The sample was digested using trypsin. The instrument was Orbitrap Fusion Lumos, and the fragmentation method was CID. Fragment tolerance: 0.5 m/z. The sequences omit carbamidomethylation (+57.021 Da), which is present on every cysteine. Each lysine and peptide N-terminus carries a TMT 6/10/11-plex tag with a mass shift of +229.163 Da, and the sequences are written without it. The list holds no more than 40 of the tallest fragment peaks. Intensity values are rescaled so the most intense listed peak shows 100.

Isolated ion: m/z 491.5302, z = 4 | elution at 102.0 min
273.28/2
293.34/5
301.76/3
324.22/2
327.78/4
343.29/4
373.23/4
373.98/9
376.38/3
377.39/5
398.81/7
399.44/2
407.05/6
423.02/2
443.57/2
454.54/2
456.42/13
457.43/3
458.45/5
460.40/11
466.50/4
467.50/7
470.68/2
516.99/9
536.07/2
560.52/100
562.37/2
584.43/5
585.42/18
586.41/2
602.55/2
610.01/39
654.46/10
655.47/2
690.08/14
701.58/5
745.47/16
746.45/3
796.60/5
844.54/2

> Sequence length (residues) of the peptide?
It contains 12 residues.

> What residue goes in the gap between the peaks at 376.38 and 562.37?
A gap of 185.99 fits tryptophan (W), residue mass 186.08.

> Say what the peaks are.
343.29 = b1, 373.98 = y7³⁺, 376.38 = y1, 398.81 = y4²⁺, 456.42 = b2, 460.40 = y9³⁺, 466.50 = b6²⁺, 516.99 = y6²⁺, 560.52 = y7²⁺, 562.37 = y2, 584.43 = b8²⁺, 585.42 = b3, 586.41 = b3 isotope, 610.01 = y8²⁺, 690.08 = y9²⁺, 701.58 = b10²⁺, 745.47 = b4, 746.45 = b4 isotope, 796.60 = y4, 844.54 = b5

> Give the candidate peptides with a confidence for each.
IIECVSVHPHWK
ID confidence: 99%
Next best: none

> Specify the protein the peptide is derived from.
TELO2-interacting protein 1 homolog (TTI1, O43156), residues 294 to 305.

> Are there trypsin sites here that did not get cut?
There are none.